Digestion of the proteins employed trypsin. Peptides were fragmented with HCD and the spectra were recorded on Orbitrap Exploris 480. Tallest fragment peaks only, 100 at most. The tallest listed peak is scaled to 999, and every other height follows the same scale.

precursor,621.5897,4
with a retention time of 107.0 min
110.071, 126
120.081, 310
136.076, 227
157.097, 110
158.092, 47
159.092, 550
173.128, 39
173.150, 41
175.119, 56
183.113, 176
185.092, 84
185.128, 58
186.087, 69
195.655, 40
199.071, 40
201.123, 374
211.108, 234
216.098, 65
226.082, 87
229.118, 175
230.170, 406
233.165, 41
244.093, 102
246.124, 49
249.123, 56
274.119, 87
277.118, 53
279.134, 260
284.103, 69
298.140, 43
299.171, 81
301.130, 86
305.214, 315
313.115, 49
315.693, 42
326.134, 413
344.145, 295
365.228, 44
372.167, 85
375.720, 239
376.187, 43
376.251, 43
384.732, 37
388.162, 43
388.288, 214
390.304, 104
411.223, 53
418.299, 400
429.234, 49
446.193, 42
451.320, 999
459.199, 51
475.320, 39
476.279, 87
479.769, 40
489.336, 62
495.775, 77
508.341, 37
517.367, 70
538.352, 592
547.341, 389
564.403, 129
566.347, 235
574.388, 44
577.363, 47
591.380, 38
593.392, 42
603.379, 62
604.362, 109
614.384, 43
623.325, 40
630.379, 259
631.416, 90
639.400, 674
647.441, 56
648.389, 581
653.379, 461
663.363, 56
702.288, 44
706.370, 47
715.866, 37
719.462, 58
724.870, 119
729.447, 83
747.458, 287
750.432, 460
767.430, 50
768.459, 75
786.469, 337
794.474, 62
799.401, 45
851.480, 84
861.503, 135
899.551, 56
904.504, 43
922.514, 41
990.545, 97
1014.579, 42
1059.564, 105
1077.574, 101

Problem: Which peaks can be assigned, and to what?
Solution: 451.32: y1 +K(tmtpro), 566.35: y2 +D, 653.38: y3 +S, 750.43: y4 +P, 375.72: y4 2+, 851.48: y5 +T, 922.51: y6 +A, 418.30: b1 +(tmtpro)-I, 547.34: b2 +E, 648.39: b3 +T, 747.46: b4 +V, 861.50: b5 +N, 990.55: b6 +E, 1077.57: b7 +S, 904.50: y6-H2O, 630.38: b3-H2O, 729.45: b4-H2O, 1059.56: b7-H2O, 390.30: a1, 719.46: a4, 299.17: int(NAL), 372.17: int(WNA), 388.16: int(SWN), 459.20: int(SWNA), 159.09: Imm-W, 305.21: intact tag

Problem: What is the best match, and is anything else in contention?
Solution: {"(tmtpro)-IETVNESWNALATPSDK(tmtpro)": "very strong, 99%"}

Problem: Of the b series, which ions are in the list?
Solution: b1, b2, b3, b4, b5, b6 and b7.

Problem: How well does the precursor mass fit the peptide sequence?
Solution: Using the theoretical m/z of 621.5873, one obtains an error of +3.9 ppm.

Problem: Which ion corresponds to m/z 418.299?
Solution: The peak at m/z 418.299 belongs to b1, i.e. the first residue (I), charge 1+.

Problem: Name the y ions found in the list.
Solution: y1, y2, y3, y4, y5 and y6.